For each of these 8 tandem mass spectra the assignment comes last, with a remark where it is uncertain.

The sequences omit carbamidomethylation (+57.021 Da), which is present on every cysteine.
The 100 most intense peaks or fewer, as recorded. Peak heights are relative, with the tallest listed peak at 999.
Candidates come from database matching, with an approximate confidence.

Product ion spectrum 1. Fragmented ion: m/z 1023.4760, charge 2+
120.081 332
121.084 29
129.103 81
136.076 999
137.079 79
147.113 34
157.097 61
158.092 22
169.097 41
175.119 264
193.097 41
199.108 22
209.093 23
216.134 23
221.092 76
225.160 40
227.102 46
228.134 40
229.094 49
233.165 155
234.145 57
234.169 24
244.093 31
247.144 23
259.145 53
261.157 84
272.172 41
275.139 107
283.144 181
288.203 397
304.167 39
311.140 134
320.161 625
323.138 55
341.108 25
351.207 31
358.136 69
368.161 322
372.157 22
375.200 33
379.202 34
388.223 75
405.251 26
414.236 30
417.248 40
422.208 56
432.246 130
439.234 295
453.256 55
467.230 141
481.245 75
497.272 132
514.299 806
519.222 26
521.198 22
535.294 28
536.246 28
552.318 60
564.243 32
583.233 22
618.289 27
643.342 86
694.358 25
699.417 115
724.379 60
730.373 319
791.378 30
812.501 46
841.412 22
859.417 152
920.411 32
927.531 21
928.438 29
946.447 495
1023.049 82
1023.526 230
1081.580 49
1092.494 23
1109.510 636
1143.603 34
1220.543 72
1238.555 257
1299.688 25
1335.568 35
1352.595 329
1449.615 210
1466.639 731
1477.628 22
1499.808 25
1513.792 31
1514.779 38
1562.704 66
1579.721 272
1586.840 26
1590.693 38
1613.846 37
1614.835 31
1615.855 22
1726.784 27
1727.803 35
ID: VGYFINNEYSESEPELR
Est. probability: 0.99
Matched intensity: 79% | Backbone bonds with an ion: 15 of 16 | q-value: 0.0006 | Order taken from the database: V1-G2
Fragment ions:
mz,ion
175.119,y1
288.203,y2
417.248,y3
514.299,y4
643.342,y5
730.373,y6
859.417,y7
946.447,y8
1109.510,y9
1238.555,y10
1352.595,y11
1466.639,y12
1579.721,y13
1726.784,y14
157.097,b2
320.161,b3
467.230,b4
694.358,b6
158.092,y1-NH3
497.272,y4-NH3
841.412,y7-H2O
928.438,y8-H2O
1092.494,y9-NH3
1220.543,y10-H2O
1335.568,y11-NH3
1449.615,y12-NH3
1562.704,y13-NH3
791.378,b7-NH3
920.411,b8-NH3
129.103,a2
439.234,a4
193.097,GY-CO internal
199.108,EP-CO internal
209.093,EP-H2O internal
221.092,GY internal
227.102,EP internal
228.134,IN internal
229.094,NN internal
244.093,NE internal
283.144,YF-CO internal
311.140,YF internal
358.136,NNE internal
368.161,GYF internal
375.200,FIN internal
481.245,GYFI internal
521.198,NNEY internal
120.081,imm(F)
136.076,imm(Y)
121.084,imm(F) iso1
137.079,imm(Y) iso1

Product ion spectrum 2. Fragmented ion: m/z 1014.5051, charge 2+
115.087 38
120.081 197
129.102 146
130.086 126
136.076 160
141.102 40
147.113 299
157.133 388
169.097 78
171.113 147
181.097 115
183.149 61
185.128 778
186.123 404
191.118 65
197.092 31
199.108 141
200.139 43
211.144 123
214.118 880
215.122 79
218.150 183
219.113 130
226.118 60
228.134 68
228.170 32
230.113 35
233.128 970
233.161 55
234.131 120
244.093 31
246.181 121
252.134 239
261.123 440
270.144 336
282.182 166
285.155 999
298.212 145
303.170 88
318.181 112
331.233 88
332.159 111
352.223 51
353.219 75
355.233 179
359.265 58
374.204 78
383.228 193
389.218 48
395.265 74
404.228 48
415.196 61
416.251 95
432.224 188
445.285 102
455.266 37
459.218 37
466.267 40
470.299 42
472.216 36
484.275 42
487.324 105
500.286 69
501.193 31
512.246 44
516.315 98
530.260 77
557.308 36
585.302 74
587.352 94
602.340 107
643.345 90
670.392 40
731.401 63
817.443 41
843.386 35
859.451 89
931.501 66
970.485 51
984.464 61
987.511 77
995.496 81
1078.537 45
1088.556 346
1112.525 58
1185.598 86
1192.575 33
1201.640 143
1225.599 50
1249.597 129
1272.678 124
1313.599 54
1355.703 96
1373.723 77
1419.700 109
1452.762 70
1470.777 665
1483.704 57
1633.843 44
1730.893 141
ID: NVAFLGLGNM[Oxidation]GGFM[Oxidation]AANLAK
Est. probability: 0.50
Could also be: NVAFLGLGNM[Oxidation]GGFM[Oxidation]AANIAK (0.50)
Fragment ions under the best match:
mz,ion
147.113,y1
218.150,y2
331.233,y3
516.315,y5
587.352,y6
995.496,y10
1313.599,y13
1483.704,y15
214.118,b2
285.155,b3
432.224,b4
129.102,y1-H2O
130.086,y1-NH3
200.139,y2-H2O
670.392,y7-CH4SO
931.501,y10-CH4SO
1078.537,y11-CH4SO
1192.575,y12-CH4SO
1249.597,y13-CH4SO
1419.700,y15-CH4SO
197.092,b2-NH3
415.196,b4-NH3
585.302,b6-NH3
186.123,a2
404.228,a4
228.134,GLG internal
318.181,VAF internal
389.218,AFLG internal
120.081,imm(F)
215.122,b2 iso1

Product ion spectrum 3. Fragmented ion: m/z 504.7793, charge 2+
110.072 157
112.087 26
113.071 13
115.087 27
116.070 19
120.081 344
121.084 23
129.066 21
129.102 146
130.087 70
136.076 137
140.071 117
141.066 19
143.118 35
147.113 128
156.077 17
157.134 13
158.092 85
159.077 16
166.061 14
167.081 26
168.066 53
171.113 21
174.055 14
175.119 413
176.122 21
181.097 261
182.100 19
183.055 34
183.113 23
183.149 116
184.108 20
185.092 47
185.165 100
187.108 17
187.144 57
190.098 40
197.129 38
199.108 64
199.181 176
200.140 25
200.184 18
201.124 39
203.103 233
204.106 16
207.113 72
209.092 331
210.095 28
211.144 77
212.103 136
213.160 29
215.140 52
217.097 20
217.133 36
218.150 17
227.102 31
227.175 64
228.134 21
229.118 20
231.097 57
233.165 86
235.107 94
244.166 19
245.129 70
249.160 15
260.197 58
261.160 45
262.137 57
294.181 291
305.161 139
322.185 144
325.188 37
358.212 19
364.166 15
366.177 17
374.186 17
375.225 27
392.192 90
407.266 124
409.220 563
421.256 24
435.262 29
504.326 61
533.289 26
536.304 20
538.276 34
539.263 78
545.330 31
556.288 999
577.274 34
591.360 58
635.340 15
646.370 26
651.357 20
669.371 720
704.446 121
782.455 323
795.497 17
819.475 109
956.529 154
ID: EPILFSFR
Est. probability: 0.99
Matched intensity: 58% | Backbone bonds with an ion: 6 of 7 | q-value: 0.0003 | Order taken from the database: E1-P2
Fragment ions:
mz,ion
175.119,y1
322.185,y2
409.220,y3
556.288,y4
669.371,y5
782.455,y6
227.102,b2
158.092,y1-NH3
305.161,y2-NH3
392.192,y3-NH3
538.276,y4-H2O
539.263,y4-NH3
651.357,y5-H2O
209.092,b2-H2O
435.262,b4-H2O
199.108,a2
183.149,PI-CO internal
199.181,IL-CO internal
207.113,FS-CO internal
211.144,PI internal
217.097,FS-H2O internal
227.175,IL internal
233.165,LF-CO internal
235.107,FS internal
261.160,LF internal
112.087,imm(R-NH3)
120.081,imm(F)
121.084,imm(F) iso1
176.122,y1 iso1
200.184,IL-CO internal iso1
210.095,b2-H2O iso1

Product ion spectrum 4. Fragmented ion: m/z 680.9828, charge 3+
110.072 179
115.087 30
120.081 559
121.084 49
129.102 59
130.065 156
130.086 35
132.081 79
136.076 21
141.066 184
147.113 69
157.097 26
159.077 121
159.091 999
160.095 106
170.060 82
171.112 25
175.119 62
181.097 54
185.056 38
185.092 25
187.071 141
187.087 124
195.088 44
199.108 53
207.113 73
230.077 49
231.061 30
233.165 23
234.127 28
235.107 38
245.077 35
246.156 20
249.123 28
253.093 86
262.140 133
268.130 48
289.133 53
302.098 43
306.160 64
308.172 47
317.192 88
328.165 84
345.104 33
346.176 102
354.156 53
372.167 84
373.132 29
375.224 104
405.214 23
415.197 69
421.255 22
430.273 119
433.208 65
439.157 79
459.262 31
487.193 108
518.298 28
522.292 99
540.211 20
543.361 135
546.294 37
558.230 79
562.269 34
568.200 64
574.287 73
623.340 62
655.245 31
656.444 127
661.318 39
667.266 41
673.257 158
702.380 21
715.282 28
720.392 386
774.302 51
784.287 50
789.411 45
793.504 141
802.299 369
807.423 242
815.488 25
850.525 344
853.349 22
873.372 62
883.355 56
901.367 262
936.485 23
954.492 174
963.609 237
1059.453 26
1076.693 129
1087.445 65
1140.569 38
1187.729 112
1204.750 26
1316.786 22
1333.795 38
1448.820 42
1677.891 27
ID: SFHDADEVWFSPTFIDK
Est. probability: 0.99
Matched intensity: 66% | Backbone bonds with an ion: 15 of 16 | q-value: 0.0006 | Order taken from the database: S1-F2
Fragment ions:
mz,ion
147.113,y1
262.140,y2
375.224,y3
522.292,y4
623.340,y5
720.392,y6
807.423,y7
954.492,y8
1140.569,y9
235.107,b2
372.167,b3
487.193,b4
558.230,b5
673.257,b6
802.299,b7
901.367,b8
1087.445,b9
129.102,y1-H2O
130.086,y1-NH3
702.380,y6-H2O
789.411,y7-H2O
936.485,y8-H2O
354.156,b3-H2O
655.245,b6-H2O
784.287,b7-H2O
883.355,b8-H2O
207.113,a2
774.302,a7
873.372,a8
1059.453,a9
157.097,SP-CO internal
159.077,DA-CO internal
171.112,PT-CO internal
181.097,PT-H2O internal
185.092,SP internal
187.071,DA internal
199.108,PT internal
245.077,DE internal
249.123,TF internal
253.093,HD internal
302.098,DAD internal
328.165,PTF-H2O internal
346.176,PTF internal
415.197,EVW internal
433.208,FSPT internal
439.157,HDAD internal
459.262,PTFI internal
562.269,EVWF internal
574.287,PTFID internal
110.072,imm(H)
120.081,imm(F)
159.091,imm(W)
121.084,imm(F) iso1
160.095,imm(W) iso1

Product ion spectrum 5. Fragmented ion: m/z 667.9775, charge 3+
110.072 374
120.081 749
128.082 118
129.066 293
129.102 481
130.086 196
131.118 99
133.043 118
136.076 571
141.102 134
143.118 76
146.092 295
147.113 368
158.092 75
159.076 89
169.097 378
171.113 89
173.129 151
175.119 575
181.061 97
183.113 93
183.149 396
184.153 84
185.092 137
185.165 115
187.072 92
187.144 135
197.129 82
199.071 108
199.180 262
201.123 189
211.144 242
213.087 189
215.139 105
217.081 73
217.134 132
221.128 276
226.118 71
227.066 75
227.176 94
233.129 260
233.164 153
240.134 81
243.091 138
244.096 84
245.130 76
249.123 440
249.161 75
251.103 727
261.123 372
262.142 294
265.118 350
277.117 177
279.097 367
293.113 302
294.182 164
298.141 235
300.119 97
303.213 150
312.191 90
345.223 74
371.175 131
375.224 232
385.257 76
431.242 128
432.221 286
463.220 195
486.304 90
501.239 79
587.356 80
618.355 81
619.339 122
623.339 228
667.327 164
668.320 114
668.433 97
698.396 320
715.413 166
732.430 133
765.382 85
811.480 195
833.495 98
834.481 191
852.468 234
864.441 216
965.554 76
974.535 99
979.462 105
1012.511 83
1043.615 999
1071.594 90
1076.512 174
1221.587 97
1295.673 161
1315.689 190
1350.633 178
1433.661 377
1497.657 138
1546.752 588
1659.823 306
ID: EDPDSYSNEIHQLEGLR
Est. probability: 0.90
Matched intensity: 13% | Backbone bonds with an ion: 7 of 16 | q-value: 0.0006 | Order taken from the database: E1-Y6, S7-E9, L13-E14, G15-L16
Fragment ions:
mz,ion
175.119,y1
345.223,y3
587.356,y5
294.182,y5++
715.413,y6
852.468,y7
965.554,y8
1295.673,y11
158.092,y1-NH3
227.066,b2-H2O
217.081,a2
110.072,imm(H)
136.076,imm(Y)

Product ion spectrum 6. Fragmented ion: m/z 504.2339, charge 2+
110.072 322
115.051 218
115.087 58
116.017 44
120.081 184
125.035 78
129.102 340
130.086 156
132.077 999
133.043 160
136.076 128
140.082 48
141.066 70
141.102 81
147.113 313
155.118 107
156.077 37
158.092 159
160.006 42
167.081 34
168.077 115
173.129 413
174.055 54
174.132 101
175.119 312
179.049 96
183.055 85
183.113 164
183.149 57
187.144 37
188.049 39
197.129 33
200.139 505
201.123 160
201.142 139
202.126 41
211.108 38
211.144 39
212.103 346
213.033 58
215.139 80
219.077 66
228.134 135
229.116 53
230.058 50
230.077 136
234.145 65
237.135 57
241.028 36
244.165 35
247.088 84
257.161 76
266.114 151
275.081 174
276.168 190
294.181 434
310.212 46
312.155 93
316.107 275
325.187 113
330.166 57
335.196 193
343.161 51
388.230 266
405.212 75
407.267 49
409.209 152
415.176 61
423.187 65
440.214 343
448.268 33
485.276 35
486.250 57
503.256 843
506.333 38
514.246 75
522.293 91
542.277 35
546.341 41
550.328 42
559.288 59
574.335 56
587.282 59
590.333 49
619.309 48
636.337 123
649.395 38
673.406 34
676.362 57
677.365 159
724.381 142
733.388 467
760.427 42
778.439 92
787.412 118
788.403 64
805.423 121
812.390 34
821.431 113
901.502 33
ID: NCPNLDFK
Est. probability: 0.99
Matched intensity: 22% | Backbone bonds with an ion: 6 of 7 | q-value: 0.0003 | Order taken from the database: N1-C2
Fragment ions:
mz,ion
147.113,y1
294.181,y2
409.209,y3
522.293,y4
636.337,y5
733.388,y6
275.081,b2
129.102,y1-H2O
130.086,y1-NH3
276.168,y2-H2O
619.309,y5-NH3
247.088,a2
120.081,imm(F)
133.043,imm(C(cam))

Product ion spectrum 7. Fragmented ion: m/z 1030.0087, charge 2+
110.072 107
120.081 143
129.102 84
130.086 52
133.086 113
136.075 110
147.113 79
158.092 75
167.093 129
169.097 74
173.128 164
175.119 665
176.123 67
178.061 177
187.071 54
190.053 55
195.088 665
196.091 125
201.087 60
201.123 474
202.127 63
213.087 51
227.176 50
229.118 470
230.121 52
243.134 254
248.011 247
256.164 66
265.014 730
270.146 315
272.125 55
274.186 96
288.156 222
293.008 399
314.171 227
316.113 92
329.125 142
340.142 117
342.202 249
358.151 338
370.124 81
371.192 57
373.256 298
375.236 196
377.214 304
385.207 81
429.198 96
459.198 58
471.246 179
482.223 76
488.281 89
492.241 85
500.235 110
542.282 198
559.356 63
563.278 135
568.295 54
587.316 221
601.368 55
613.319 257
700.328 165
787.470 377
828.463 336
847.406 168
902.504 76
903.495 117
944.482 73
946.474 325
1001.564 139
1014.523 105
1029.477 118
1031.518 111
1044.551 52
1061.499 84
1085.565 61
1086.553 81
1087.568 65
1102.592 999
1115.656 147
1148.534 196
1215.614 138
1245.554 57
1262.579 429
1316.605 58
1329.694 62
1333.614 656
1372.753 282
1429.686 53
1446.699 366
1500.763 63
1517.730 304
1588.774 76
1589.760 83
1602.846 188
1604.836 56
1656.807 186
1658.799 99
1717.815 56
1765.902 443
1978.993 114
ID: DILEAALANSDVFHADTTR
Est. probability: 0.99
Matched intensity: 37% | Backbone bonds with an ion: 15 of 18 | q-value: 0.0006 | Order taken from the database: D1-I2, F13-H14
Fragment ions:
mz,ion
175.119,y1
377.214,y3
492.241,y4
563.278,y5
847.406,y7
946.474,y8
1061.499,y9
1148.534,y10
1262.579,y11
1333.614,y12
1446.699,y13
1517.730,y14
1588.774,y15
1717.815,y16
229.118,b2
342.202,b3
471.246,b4
542.282,b5
613.319,b6
158.092,y1-NH3
1245.554,y11-NH3
201.123,a2
256.164,AAL internal
272.125,EAA internal
314.171,LEA internal
385.207,LEAA internal
110.072,imm(H)
120.081,imm(F)
176.123,y1 iso1
202.127,a2 iso1
230.121,b2 iso1

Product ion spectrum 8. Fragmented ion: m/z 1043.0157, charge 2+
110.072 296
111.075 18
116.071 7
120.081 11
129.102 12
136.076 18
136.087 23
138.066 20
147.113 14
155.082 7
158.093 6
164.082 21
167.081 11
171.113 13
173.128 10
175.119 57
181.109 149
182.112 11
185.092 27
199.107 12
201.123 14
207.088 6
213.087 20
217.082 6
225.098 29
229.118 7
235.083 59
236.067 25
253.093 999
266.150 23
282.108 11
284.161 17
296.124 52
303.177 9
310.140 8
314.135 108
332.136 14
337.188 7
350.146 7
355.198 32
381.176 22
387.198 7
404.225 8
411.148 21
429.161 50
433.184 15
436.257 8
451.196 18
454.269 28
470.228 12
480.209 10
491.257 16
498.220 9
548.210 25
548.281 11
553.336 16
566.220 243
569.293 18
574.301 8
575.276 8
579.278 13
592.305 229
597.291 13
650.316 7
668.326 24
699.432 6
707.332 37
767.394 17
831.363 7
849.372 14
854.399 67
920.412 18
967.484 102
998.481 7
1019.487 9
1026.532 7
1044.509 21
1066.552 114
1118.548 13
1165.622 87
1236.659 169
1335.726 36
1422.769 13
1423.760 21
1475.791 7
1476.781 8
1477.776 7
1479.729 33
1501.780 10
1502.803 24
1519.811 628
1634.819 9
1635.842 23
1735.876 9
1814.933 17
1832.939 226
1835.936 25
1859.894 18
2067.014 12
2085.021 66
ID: HDPTDPSVAVVLFDTSTQR
Est. probability: 0.99
Matched intensity: 85% | Backbone bonds with an ion: 17 of 18 | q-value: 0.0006 | Order taken from the database: H1-D2
Fragment ions:
mz,ion
175.119,y1
303.177,y2
404.225,y3
491.257,y4
592.305,y5
707.332,y6
854.399,y7
967.484,y8
1066.552,y9
1165.622,y10
1236.659,y11
1335.726,y12
1422.769,y13
1519.811,y14
1735.876,y16
1832.939,y17
253.093,b2
350.146,b3
451.196,b4
566.220,b5
849.372,b8
920.412,b9
1019.487,b10
1118.548,b11
158.093,y1-NH3
387.198,y3-NH3
575.276,y5-NH3
1814.933,y17-H2O
235.083,b2-H2O
332.136,b3-H2O
433.184,b4-H2O
548.210,b5-H2O
831.363,b8-H2O
225.098,a2
2085.021,precursor
167.081,PS-H2O internal
171.113,VA internal
185.092,PS internal
199.107,PT internal
213.087,DP internal
217.082,TD internal
266.150,PSV-H2O internal
284.161,PSV internal
296.124,DPT-H2O internal
314.135,DPT internal
355.198,PSVA internal
429.161,DPTD internal
454.269,PSVAV internal
498.220,PTDPS internal
553.336,PSVAVV internal
597.291,PTDPSV internal
110.072,imm(H)
120.081,imm(F)
111.075,imm(H) iso1
1423.760,y13 iso1

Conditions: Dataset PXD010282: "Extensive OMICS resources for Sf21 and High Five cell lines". Organisms in this study: Spodoptera frugiperda and Trichoplusia ni. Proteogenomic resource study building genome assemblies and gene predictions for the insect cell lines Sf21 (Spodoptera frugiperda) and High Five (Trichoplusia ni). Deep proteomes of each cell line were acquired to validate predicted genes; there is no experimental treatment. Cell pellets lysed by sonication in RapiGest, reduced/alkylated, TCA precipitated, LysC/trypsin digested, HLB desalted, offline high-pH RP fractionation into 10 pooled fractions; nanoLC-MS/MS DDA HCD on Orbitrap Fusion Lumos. Protease used: trypsin. These are deconvoluted peaks, so an ion of higher charge, the precursor included, can appear at its 1+ m/z.